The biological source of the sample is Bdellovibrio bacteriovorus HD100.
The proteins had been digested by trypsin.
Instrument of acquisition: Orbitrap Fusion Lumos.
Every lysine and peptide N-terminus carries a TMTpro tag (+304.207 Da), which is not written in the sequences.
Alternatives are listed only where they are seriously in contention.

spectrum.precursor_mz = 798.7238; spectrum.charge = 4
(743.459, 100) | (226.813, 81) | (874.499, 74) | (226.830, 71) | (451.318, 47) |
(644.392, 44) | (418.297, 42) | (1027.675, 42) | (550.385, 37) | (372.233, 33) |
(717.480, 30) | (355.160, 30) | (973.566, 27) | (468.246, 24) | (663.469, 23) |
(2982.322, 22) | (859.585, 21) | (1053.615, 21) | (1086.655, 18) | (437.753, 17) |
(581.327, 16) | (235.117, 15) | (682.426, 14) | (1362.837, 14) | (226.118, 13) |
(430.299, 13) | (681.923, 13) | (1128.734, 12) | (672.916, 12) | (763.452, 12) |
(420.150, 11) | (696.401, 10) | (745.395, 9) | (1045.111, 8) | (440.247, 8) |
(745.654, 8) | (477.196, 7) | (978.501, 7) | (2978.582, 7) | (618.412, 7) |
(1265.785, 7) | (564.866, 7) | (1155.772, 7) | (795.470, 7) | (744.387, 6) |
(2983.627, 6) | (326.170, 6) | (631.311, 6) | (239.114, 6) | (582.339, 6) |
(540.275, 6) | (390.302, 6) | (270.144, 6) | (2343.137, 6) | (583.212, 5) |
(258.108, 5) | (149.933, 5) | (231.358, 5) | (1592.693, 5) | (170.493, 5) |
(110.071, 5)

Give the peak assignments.
- 743.459: b4
- 874.499: b5
- 451.318: y1
- 644.392: b3
- 418.297: b1
- 1027.675: y7
- 550.385: y2
- 355.160: internal PQE
- 973.566: b6
- 468.246: internal LPQE
- 663.469: y3
- 859.585: y5
- 1053.615: y16++
- 1086.655: b7
- 581.327: internal PQEII
- 235.117: internal PH
- 682.426: y10++ M+1
- 1362.837: y10
- 226.118: internal PQ
- 430.299: y5++
- 681.923: y10++
- 1128.734: y8
- 672.916: y10-H2O++
- 763.452: y11++
- 1265.785: y9
- 564.866: y8++
- 744.387: internal PQEIIY
- 326.170: internal PEV
- 239.114: internal HT
- 390.302: a1
- 270.144: internal TPA
- 258.108: internal QE
- 110.071: imm H

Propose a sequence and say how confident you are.
LPEVMVLPQEIIYPHTPAPVIVK [near certain]

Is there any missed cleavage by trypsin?
The peptide contains none.

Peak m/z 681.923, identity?
The peak at m/z 681.923 belongs to y10++, i.e. the last 10 residues (PHTPAPVIVK), charge 2+.

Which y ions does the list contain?
y1, y2, y3, y5, y7, y8, y9, y10, y11 and y16.